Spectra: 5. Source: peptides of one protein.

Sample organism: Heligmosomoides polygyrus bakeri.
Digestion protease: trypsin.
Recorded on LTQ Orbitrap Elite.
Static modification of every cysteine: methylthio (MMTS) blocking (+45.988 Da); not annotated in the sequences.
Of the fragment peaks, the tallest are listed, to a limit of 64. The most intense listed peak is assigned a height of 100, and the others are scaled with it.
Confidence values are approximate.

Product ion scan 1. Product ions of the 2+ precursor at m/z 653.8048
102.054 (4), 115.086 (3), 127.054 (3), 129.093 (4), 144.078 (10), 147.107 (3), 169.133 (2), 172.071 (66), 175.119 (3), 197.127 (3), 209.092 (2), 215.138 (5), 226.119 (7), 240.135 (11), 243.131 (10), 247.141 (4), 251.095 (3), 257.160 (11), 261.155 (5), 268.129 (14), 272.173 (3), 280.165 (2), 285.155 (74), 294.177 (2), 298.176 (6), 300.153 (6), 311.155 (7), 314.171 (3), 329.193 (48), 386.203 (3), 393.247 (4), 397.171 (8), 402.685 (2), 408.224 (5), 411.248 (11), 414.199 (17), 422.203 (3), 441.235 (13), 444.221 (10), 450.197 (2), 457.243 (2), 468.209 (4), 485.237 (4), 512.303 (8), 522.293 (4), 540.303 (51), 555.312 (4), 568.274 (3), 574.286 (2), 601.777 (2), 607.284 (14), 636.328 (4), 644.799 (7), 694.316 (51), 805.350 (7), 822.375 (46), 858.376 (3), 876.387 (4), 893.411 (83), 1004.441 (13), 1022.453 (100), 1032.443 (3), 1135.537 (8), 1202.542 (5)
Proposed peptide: NGLEAQSYDGPR
Confidence in the match: 99%
Assigned peaks:
- 175.12: y(1)
- 272.17: y(2)
- 329.19: y(3)
- 444.22: y(4)
- 607.28: y(5)
- 694.32: y(6)
- 822.38: y(7)
- 893.41: y(8)
- 1022.45: y(9)
- 1135.54: y(10)
- 568.27: y(10)^2+
- 172.07: b(2)
- 285.16: b(3)
- 414.20: b(4)
- 485.24: b(5)
- 805.35: y(7)-NH3
- 402.69: y(7)-H2O^2+
- 876.39: y(8)-NH3
- 1004.44: y(9)-H2O
- 268.13: b(3)-NH3
- 397.17: b(4)-NH3
- 468.21: b(5)-NH3
- 144.08: a(2)
- 257.16: a(3)
- 386.20: a(4)
- 457.24: a(5)
- 644.80: parent-H2O^2+
- 300.15: internal GLE
- 314.17: internal LEA
- 450.20: internal AQSY
- 102.05: imm. E

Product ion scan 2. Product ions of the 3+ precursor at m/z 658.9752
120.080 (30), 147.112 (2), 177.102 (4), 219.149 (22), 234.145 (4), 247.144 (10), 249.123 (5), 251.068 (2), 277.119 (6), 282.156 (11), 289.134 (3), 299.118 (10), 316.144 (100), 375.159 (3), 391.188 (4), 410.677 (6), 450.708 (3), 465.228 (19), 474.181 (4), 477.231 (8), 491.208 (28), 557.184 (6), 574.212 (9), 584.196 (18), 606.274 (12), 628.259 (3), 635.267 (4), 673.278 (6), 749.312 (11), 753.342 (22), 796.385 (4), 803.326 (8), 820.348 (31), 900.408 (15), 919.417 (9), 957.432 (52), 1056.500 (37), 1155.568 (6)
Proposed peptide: FVSGDENAVVGFFENESK
Confidence in the match: 99%
Assigned peaks:
- 147.11: y(1)
- 234.15: y(2)
- 477.23: y(4)
- 606.27: y(5)
- 753.34: y(6)
- 900.41: y(7)
- 450.71: y(7)^2+
- 957.43: y(8)
- 1056.50: y(9)
- 1155.57: y(10)
- 247.14: b(2)
- 635.27: b(6)
- 749.31: b(7)
- 820.35: b(8)
- 919.42: b(9)
- 803.33: b(8)-NH3
- 219.15: a(2)
- 249.12: internal FE-CO
- 277.12: internal FE
- 120.08: imm. F

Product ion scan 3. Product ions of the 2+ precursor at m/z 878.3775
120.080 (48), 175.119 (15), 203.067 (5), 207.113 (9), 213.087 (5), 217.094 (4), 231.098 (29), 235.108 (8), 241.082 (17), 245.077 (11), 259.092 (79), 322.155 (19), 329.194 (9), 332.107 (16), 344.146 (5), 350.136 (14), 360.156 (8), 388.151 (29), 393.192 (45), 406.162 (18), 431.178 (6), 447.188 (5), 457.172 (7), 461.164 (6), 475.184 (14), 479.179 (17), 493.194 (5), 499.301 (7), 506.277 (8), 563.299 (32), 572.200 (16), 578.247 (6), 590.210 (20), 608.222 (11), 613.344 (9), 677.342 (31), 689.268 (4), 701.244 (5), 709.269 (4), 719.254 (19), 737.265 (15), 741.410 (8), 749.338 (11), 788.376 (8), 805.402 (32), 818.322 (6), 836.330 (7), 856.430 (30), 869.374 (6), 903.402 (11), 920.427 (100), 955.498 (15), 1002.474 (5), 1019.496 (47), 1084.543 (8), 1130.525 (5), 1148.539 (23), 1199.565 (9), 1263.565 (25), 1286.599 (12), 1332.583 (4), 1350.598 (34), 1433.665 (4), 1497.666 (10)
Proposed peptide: EEFSDEVDQNGLAM[+15.9949]R
Confidence in the match: 99%
Assigned peaks:
- 175.12: y(1)
- 322.16: y(2)
- 393.19: y(3)
- 506.28: y(4)
- 563.30: y(5)
- 677.34: y(6)
- 805.40: y(7)
- 920.43: y(8)
- 1019.50: y(9)
- 1148.54: y(10)
- 1263.57: y(11)
- 1350.60: y(12)
- 1497.67: y(13)
- 749.34: y(13)^2+
- 259.09: b(2)
- 406.16: b(3)
- 493.19: b(4)
- 608.22: b(5)
- 737.27: b(6)
- 836.33: b(7)
- 329.19: y(3)-CH4SO
- 499.30: y(5)-CH4SO
- 613.34: y(6)-CH4SO
- 788.38: y(7)-NH3
- 856.43: y(8)-CH4SO
- 903.40: y(8)-NH3
- 955.50: y(9)-CH4SO
- 1002.47: y(9)-NH3
- 1084.54: y(10)-CH4SO
- 1130.53: y(10)-H2O
- 1199.57: y(11)-CH4SO
- 1286.60: y(12)-CH4SO
- 1332.58: y(12)-H2O
- 1433.67: y(13)-CH4SO
- 241.08: b(2)-H2O
- 388.15: b(3)-H2O
- 475.18: b(4)-H2O
- 590.21: b(5)-H2O
- 719.25: b(6)-H2O
- 818.32: b(7)-H2O
- 231.10: a(2)
- 709.27: a(6)
- 869.37: parent-H2O^2+
- 203.07: internal SD
- 207.11: internal FS-CO
- 235.11: internal FS
- 245.08: internal DE
- 332.11: internal SDE
- 344.15: internal DEV
- 350.14: internal FSD
- 431.18: internal SDEV
- 479.18: internal EFSD
- 120.08: imm. F

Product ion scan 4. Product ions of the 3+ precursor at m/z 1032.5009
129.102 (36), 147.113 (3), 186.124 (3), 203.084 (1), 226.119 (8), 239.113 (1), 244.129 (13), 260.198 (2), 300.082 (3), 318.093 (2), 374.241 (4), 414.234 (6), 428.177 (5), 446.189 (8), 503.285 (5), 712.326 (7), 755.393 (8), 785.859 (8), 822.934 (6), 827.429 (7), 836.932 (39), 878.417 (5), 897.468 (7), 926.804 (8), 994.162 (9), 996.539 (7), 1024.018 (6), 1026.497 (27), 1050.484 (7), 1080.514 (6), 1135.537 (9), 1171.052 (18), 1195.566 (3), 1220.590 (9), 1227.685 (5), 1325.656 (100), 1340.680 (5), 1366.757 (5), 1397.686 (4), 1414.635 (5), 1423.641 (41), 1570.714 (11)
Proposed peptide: DSDKPIVAAVTNEGKFPMDDEFSVENLK
Confidence in the match: 99%
Assigned peaks:
- 147.11: y(1)
- 260.20: y(2)
- 374.24: y(3)
- 503.29: y(4)
- 1080.51: y(9)
- 1423.64: y(12)
- 712.33: y(12)^2+
- 1570.71: y(13)
- 785.86: y(13)^2+
- 878.42: y(15)^2+
- 1050.48: y(18)^2+
- 1135.54: y(20)^2+
- 1171.05: y(21)^2+
- 1220.59: y(22)^2+
- 1325.66: y(24)^2+
- 926.80: y(25)^3+
- 994.16: y(27)^3+
- 318.09: b(3)
- 446.19: b(4)
- 755.39: b(7)
- 897.47: b(9)
- 996.54: b(10)
- 1340.68: b(13)
- 1397.69: b(14)
- 836.93: b(16)^2+
- 129.10: y(1)-H2O
- 300.08: b(3)-H2O
- 428.18: b(4)-H2O
- 1026.50: parent-H2O^3+
- 186.12: internal GK
- 244.13: internal DK

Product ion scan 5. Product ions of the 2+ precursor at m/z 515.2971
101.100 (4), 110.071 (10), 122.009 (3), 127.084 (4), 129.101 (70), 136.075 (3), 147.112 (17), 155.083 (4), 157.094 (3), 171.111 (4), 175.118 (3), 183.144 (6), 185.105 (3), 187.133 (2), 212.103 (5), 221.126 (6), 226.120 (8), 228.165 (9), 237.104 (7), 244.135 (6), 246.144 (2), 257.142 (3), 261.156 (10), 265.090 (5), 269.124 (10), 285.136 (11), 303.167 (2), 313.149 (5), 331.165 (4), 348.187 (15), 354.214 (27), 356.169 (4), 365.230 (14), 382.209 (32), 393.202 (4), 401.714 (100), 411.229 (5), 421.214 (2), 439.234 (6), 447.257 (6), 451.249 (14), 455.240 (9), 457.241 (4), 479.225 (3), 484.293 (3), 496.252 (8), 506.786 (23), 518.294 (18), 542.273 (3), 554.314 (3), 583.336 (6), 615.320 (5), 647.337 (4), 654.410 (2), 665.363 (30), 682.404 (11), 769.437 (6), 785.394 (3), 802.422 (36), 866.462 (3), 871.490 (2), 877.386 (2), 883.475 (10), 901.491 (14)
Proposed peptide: KVHFAVSNK
Confidence in the match: 99%
Assigned peaks:
- 147.11: y(1)
- 261.16: y(2)
- 348.19: y(3)
- 447.26: y(4)
- 518.29: y(5)
- 665.36: y(6)
- 802.42: y(7)
- 401.71: y(7)^2+
- 901.49: y(8)
- 451.25: y(8)^2+
- 365.23: b(3)
- 583.34: b(5)
- 682.40: b(6)
- 769.44: b(7)
- 883.48: b(8)
- 129.10: y(1)-H2O
- 331.17: y(3)-NH3
- 785.39: y(7)-NH3
- 393.20: y(7)-NH3^2+
- 654.41: a(6)
- 506.79: parent-NH3^2+
- 257.14: internal HF-CO
- 285.14: internal HF
- 356.17: internal HFA
- 455.24: internal VHFA
- 110.07: imm. H

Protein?
protein disulfide-isomerase (HPBE_LOCUS18372, A0A183G8Y5).

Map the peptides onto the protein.
NGLEAQSYDGPR (58-69), FVSGDENAVVGFFENESK (98-115), KVHFAVSNK (240-248), EEFSDEVDQNGLAMR (249-263), DSDKPIVAAVTNEGKFPMDDEFSVENLK (265-292).

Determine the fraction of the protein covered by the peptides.
82 of 432 residues, which is 19%.